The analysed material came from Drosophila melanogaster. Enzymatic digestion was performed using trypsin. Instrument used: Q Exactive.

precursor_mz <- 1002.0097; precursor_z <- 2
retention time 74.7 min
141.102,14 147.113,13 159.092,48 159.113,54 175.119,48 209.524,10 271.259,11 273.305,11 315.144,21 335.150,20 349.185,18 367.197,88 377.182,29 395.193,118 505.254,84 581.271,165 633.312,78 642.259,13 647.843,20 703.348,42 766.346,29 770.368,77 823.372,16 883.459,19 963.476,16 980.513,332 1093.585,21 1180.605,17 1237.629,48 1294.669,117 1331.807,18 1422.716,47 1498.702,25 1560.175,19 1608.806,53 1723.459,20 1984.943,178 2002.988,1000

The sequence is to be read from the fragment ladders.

Precursor m/z = 1002.0097, charge = 2+, neutral mass = 2002.005 Da.

y series, C-terminal end first, starting from the mass of water plus a proton (19.018):
y1 175.119: +156.101 = R
y2 335.150: +160.031 = C(+57.02)
y4 505.254: +170.104 = a gap (could be A + V, or G + L/I, in either order)
y5 633.312: +128.058 = Q
y6 770.368: +137.056 = H
y7 883.459: +113.091 = L/I
y8 980.513: +97.054 = P
y9 1093.585: +113.072 = L/I
y10 1180.605: +87.020 = S
y11 1237.629: +57.024 = G
y12 1294.669: +57.040 = G
y13 1422.716: +128.047 = Q
y14 1608.806: +186.090 = W
MH+ - last y ion: 394.21 = a gap, not read here

b series from the N-terminal end, starting value H+ (1.007):
b? 395.193: +394.186 = a gap, not read here
b? 581.271: +186.078 = W
b? 766.346: +185.075 = a gap (could be A + N, or G + Q, in either order)
b? 823.372: +57.026 = G

So far the sequence reads {394.186}WQGGSLPLHQ{170.104}C[Carbamidomethyl]R, with masses in place of the unread parts. L is written for L/I.

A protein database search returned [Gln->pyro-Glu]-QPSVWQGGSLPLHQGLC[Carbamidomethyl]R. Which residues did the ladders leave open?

Gap 394.186 -> [Gln->pyro-Glu]-QPSV (394.185)
Gap 170.104 -> GL (170.106)
The whole peptide comes to 2001.984 Da, against 2002.005 measured.

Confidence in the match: good
Fragment matches: 159.092 imm(W), 175.119 y1, 315.144 internal WQ, 335.150 y2, 367.197 a4, 377.182 b4-H2O, 395.193 b4, 505.254 y4, 581.271 b5, 633.312 y5, 647.843 y12 2+, 703.348 y13-NH3 2+, 766.346 b7, 770.368 y6, 823.372 b8, 883.459 y7, 963.476 y8-NH3, 980.513 y8, 1093.585 y9, 1180.605 y10, 1237.629 y11, 1294.669 y12, 1422.716 y13, 1608.806 y14, 2002.988 prec